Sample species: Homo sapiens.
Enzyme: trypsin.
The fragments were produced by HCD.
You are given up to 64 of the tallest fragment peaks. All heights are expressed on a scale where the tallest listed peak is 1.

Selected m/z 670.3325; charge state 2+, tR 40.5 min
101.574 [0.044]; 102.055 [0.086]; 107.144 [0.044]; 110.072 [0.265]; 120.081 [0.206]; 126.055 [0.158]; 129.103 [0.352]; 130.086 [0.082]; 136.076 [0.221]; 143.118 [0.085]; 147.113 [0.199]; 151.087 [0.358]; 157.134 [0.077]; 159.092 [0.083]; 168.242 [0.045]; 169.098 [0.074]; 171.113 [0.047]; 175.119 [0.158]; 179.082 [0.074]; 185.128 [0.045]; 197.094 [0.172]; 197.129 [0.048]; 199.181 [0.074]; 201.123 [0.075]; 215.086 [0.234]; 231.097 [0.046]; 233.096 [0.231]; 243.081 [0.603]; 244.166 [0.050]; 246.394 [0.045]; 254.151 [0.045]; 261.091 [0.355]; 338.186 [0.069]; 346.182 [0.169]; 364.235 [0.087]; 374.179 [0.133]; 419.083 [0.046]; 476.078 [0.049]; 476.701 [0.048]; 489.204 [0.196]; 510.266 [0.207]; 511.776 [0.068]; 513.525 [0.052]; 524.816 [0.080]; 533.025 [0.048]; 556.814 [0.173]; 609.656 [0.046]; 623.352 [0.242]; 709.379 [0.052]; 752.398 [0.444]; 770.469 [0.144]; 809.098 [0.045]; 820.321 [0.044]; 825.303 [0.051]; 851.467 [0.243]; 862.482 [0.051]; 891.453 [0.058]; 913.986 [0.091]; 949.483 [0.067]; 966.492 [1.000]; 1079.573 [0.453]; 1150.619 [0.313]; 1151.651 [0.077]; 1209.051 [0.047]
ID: [Acetyl]-M[Oxidation]ALDVEIATYR (confidence 99%)
PTMs: acetylation on the N-terminus and oxidation on M1
Explained intensity: 57%
Cleavages seen: 9 of 10
Residues whose order the peaks leave open: A8-T9
Fragment matches:
101.574 [0.044] = unknown; 102.055 [0.086] = immonium E; 107.144 [0.044] = unknown; 110.072 [0.265] = unknown; 120.081 [0.206] = unknown; 126.055 [0.158] = unknown; 129.103 [0.352] = unknown; 130.086 [0.082] = unknown; 136.076 [0.221] = immonium Y; 143.118 [0.085] = unknown; 147.113 [0.199] = unknown; 151.087 [0.358] = unknown; 157.134 [0.077] = internal-AL-CO; 159.092 [0.083] = unknown; 168.242 [0.045] = unknown; 169.098 [0.074] = unknown; 171.113 [0.047] = unknown; 175.119 [0.158] = y1; 179.082 [0.074] = unknown; 185.128 [0.045] = internal-AL; 197.094 [0.172] = b2-CH4SO; 197.129 [0.048] = unknown; 199.181 [0.074] = unknown; 201.123 [0.075] = unknown; 215.086 [0.234] = unknown; 231.097 [0.046] = unknown; 233.096 [0.231] = a2; 243.081 [0.603] = b2-H2O; 244.166 [0.050] = unknown; 246.394 [0.045] = unknown; 254.151 [0.045] = unknown; 261.091 [0.355] = b2; 338.186 [0.069] = y2; 346.182 [0.169] = a3; 364.235 [0.087] = unknown; 374.179 [0.133] = b3; 419.083 [0.046] = unknown; 476.078 [0.049] = unknown; 476.701 [0.048] = unknown; 489.204 [0.196] = b4; 510.266 [0.207] = y4; 511.776 [0.068] = unknown; 513.525 [0.052] = unknown; 524.816 [0.080] = unknown; 533.025 [0.048] = unknown; 556.814 [0.173] = unknown; 609.656 [0.046] = unknown; 623.352 [0.242] = y5; 709.379 [0.052] = unknown; 752.398 [0.444] = y6; 770.469 [0.144] = unknown; 809.098 [0.045] = unknown; 820.321 [0.044] = unknown; 825.303 [0.051] = unknown; 851.467 [0.243] = y7; 862.482 [0.051] = unknown; 891.453 [0.058] = unknown; 913.986 [0.091] = unknown; 949.483 [0.067] = unknown; 966.492 [1.000] = y8; 1079.573 [0.453] = y9; 1150.619 [0.313] = y10; 1151.651 [0.077] = unknown; 1209.051 [0.047] = unknown